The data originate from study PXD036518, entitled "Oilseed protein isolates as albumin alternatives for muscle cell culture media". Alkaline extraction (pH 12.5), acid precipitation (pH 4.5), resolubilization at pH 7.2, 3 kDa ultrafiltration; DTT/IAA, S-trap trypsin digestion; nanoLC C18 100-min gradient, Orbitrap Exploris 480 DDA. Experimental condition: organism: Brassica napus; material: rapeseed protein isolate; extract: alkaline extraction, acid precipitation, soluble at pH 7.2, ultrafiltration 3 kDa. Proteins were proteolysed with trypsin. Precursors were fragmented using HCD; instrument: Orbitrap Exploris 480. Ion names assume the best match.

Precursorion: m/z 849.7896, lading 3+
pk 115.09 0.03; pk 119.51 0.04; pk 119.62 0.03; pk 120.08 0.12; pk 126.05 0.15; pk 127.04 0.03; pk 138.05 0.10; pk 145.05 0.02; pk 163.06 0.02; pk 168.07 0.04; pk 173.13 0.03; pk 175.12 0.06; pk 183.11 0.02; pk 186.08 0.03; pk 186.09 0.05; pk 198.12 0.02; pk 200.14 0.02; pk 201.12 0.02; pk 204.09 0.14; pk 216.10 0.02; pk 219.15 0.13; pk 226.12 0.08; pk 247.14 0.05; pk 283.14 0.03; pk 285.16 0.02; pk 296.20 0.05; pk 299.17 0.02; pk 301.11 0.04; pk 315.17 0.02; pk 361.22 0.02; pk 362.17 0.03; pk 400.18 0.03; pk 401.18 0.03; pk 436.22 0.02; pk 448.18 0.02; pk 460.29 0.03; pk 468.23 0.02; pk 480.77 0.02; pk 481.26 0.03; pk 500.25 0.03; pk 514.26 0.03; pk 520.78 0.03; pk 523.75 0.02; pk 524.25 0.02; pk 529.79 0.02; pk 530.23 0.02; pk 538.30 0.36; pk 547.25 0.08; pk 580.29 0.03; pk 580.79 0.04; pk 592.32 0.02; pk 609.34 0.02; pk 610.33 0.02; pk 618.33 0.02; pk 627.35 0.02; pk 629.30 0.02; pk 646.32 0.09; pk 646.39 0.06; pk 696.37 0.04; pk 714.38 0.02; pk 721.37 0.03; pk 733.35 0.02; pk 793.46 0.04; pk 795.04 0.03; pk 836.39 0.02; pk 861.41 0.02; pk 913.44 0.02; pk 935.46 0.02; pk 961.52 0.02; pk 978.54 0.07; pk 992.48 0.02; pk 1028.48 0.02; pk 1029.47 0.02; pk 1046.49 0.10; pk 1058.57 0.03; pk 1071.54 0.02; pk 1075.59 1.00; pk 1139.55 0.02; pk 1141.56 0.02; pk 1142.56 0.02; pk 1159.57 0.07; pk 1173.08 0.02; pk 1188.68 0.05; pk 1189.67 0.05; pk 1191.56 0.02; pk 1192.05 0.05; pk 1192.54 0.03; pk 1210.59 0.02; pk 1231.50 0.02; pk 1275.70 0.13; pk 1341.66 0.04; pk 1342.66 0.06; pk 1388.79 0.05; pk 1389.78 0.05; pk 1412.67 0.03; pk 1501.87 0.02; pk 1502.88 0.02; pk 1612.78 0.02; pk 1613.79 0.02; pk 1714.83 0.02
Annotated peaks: 175.12 = y1 +R, 361.22 = y2 +K[+58.0055], 460.29 = y3 +V, 646.39 = y5 +SV, 793.46 = y6 +F, 978.54 = y8 +QG, 1075.59 = y9 +P, 538.30 = y9^2, 1188.68 = y10 +I, 1275.70 = y11 +S, 1388.79 = y12 +L, 1501.87 = y13 +L, 247.14 = b2 +VF, 362.17 = b3 +D, 547.25 = b5 +GQ, 646.32 = b6 +V, 733.35 = b7 +S, 861.41 = b8 +Q, 1046.49 = b10 +GQ, 1159.57 = b11 +L, 961.52 = y8-NH3, 480.77 = y8-H2O^2, 481.26 = y8-NH3^2, 1058.57 = y9-NH3, 401.18 = b4-H2O, 530.23 = b5-NH3, 1028.48 = b10-H2O, 1141.56 = b11-H2O, 1342.66 = b13-NH3, 219.15 = a2, 618.33 = a6, 173.13 = int. LS-CO, 183.11 = int. LS-H2O, 186.09 = int. GQ, 198.12 = int. PQ-CO, 201.12 = int. LS, 216.10 = int. SQ, 226.12 = int. PQ, 283.14 = int. PQG, 285.16 = int. GQV, 299.17 = int. GQL, 301.11 = int. DGQ, 315.17 = int. QVS, 400.18 = int. DGQV, 448.18 = int. FDGQ, 120.08 = imm. F, 1142.56 = b11-H2O iso1, 1189.67 = y10 iso1, 1389.78 = y12 iso1, 1502.88 = y13 iso1
Best hit: VFDGQVSQGQLLSIPQGFSVVK[+58.0055]R [0.75]; else something else [0.25]
Observed mass: 2546.347 Da